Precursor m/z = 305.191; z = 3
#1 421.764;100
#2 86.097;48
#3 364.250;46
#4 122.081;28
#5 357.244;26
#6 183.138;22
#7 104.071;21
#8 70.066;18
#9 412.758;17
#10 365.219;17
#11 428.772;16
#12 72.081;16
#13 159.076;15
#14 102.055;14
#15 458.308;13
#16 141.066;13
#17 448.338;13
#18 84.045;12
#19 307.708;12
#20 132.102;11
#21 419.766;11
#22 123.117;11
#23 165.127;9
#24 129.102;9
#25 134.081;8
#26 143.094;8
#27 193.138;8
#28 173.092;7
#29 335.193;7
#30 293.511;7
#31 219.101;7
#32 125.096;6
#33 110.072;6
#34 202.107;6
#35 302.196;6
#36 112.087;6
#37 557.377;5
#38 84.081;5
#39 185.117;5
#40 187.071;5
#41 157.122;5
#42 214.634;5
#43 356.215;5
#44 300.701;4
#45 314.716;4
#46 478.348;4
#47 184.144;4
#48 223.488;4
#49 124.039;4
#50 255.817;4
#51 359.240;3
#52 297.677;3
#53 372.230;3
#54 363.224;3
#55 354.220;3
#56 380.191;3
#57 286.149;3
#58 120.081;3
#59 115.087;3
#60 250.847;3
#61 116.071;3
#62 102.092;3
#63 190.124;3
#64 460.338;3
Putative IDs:
* GERLVRAL, probability 95%
Formula: C39H72N14O11
Explained intensity: 31%
Bonds covered: 6 of 7
From protein: Vacuolar ATPase assembly protein VMA12 (VMA12, Q8N511)
Stretches of unproven order: R3-L4
Fragment annotation:
ion	m/z
y1	132.102
y3	359.240
y4	458.308
y6^2+	364.250
y7^2+	428.772
b2	187.071
b6^2+	356.215
y7-18^2+	419.766
a2	159.076
imm V	72.081
imm E-18	84.045
imm L/I	86.097
imm E	102.055
imm R-17	112.087

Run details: Sample organism: Homo sapiens. Sample conditions: strain: HMy2.C1R transfected with HLA-B*40:02; material: B lymphoblastoid cells; extract: HLA class I-bound peptides (W6/32 immunoaffinity, acid elution). No digest: the peptides were measured without adding a protease. Spectra were acquired by HCD fragmentation; the instrument was Q Exactive.